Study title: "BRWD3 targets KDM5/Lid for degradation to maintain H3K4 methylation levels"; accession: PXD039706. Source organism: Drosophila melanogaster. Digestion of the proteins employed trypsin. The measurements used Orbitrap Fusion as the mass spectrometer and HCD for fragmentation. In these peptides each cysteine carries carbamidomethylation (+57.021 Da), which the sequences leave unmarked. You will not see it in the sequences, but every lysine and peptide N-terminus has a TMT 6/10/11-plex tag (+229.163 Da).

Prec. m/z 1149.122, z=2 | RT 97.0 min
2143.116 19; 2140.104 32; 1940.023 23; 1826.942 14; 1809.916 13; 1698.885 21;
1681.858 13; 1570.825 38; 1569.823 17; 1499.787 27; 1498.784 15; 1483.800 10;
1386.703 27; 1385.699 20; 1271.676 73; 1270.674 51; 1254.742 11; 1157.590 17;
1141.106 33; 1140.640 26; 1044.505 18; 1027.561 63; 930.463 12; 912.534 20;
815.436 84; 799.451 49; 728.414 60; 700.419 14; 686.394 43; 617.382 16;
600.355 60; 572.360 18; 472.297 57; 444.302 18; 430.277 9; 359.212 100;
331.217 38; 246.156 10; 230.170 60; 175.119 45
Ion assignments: 175.119 is y1; 246.156 is y2; 430.277 is y4; 686.394 is y7; 815.436 is y8; 930.463 is y9; 1044.505 is y10; 1157.590 is y11; 1270.674 is y12; 1385.699 is y13; 1498.784 is y14; 1569.823 is y15; 359.212 is b1; 472.297 is b2; 600.355 is b3; 728.414 is b4; 799.451 is b5; 912.534 is b6; 1027.561 is b7; 1140.640 is b8; 331.217 is a1; 444.302 is a2; 572.360 is a3; 700.419 is a4; 230.170 is cleaved tag; 1271.676 is y12 iso1; 1386.703 is y13 iso1
Likeliest peptide: ELQQALDLLNDEGAQALAR
Estimated confidence: very high, 99%
Modified residues: only the fixed ones | Formula: C95[13C]4H166N27[15N]O34 | Calculated mass: 2296.2226 Da | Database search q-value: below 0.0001 | Protein match: Laminin subunit gamma-1 (LanB2, P15215) | Species: Drosophila melanogaster